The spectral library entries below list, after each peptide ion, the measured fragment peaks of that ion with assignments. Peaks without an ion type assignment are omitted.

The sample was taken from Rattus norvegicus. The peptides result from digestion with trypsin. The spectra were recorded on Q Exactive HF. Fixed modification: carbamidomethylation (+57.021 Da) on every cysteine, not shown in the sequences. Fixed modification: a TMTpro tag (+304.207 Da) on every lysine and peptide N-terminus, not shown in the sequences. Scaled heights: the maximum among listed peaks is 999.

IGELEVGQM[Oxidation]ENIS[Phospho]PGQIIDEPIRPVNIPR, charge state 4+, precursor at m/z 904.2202
186.087; 35 "internal-GQ" | 259.073; 33 "internal-M[Oxidation]E-H2O" | 272.171; 34 "y2" | 277.085; 54 "internal-M[Oxidation]E" | 391.128; 32 "internal-M[Oxidation]EN" | 418.298; 85 "b1" | 604.362; 225 "b3" | 695.419; 62 "y6" | 717.445; 236 "b4" | 818.492; 55 "a5"
846.487; 772 "b5" | 917.562; 31 "a6" | 927.546; 29 "b6-H2O" | 945.556; 325 "b6" | 1002.576; 141 "b7" | 1044.628; 42 "y9-NH3" | 1061.656; 146 "y9" | 1130.638; 115 "b8" | 1172.688; 62 "y10-H2O" | 1190.698; 507 "y10"
1213.671; 30 "b9-CH4SO" | 1259.660; 31 "b9-H2O" | 1277.670; 68 "b9" | 1288.702; 29 "y11-NH3" | 1305.726; 75 "y11" | 1418.809; 120 "y12" | 1531.892; 135 "y13" | 1633.843; 29 "b12" | 1642.931; 40 "y14-NH3" | 1659.952; 69 "y14"
1716.970; 243 "y15" | 1796.008; 31 "y16-H2O" | 1814.024; 999 "y16" | 1883.046; 604 "y17-H3PO4" | 1963.011; 36 "y17-H2O" | 1981.018; 64 "y17" | 1996.130; 448 "y18-H3PO4" | 2110.172; 360 "y19-H3PO4" | 2239.217; 267 "y20-H3PO4" | 2386.249; 80 "y21-H3PO4"
2571.330; 47 "y23-H3PO4"
Posterior probability: 0.99

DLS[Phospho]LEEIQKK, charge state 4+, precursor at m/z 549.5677
241.081; 47 "internal-EE-H2O" | 259.092; 79 "internal-EE" | 305.214; 278 "whole tag" | 420.241; 320 "b1" | 451.319; 596 "y1" | 533.323; 271 "b2" | 561.369; 97 "internal-QK" | 602.346; 339 "b3-H3PO4" | 715.430; 564 "b4-H3PO4" | 844.472; 591 "b5-H3PO4"
883.621; 650 "y2" | 942.448; 42 "b5" | 973.515; 578 "b6-H3PO4" | 993.667; 106 "y3-H2O" | 994.653; 217 "y3-NH3" | 1011.679; 999 "y3" | 1071.492; 78 "b6" | 1124.763; 438 "y4" | 1235.794; 100 "y5-H2O" | 1253.805; 304 "y5"
1364.833; 135 "y6-H2O" | 1382.847; 107 "y6"
Posterior probability: 0.99